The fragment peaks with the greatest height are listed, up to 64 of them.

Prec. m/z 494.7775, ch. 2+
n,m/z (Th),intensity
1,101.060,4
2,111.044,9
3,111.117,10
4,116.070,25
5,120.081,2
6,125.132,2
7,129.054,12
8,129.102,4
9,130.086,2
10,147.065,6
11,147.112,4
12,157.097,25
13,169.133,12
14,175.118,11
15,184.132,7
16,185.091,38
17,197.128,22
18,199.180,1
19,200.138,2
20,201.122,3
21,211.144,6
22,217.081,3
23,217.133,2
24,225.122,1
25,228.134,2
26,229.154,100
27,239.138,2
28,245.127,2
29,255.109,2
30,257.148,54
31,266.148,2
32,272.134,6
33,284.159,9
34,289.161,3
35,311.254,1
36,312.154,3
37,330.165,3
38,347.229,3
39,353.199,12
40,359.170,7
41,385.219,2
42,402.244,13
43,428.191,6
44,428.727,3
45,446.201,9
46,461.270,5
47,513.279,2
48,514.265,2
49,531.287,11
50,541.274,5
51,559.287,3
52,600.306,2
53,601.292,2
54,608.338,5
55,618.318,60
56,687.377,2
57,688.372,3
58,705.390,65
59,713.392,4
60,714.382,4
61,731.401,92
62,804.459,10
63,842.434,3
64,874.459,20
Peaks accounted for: 147.112 y1 +K | 347.229 y3 +SI | 461.270 y4 +N | 608.338 y5 +F | 705.390 y6 +P | 353.199 y6++ | 804.459 y7 +V | 185.091 b2 +SP | 284.159 b3 +V | 842.434 b8 | 129.102 y1-H2O | 130.086 y1-NH3 | 687.377 y6-H2O | 266.148 b3-H2O | 157.097 a2 | 359.170 internal PFN | 446.201 internal PFNS | 559.287 internal PFNSI | 120.081 Imm-F
Putative peptide: SPVPFNSIK
Assignment confidence: 99%
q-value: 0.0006 | Precursor neutral mass: 987.540 Da | Order not shown by the fragments: S1-P2, S7-I8

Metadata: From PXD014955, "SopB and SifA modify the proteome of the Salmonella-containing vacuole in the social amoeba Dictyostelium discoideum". The study covers Dictyostelium discoideum and Salmonella enterica subsp. enterica serovar Typhimurium str. 14028S. Recorded for this sample: fraction: gel slice 1. Digest: trypsin. Mass spectrometer: Q Exactive. Fragmentation method: HCD.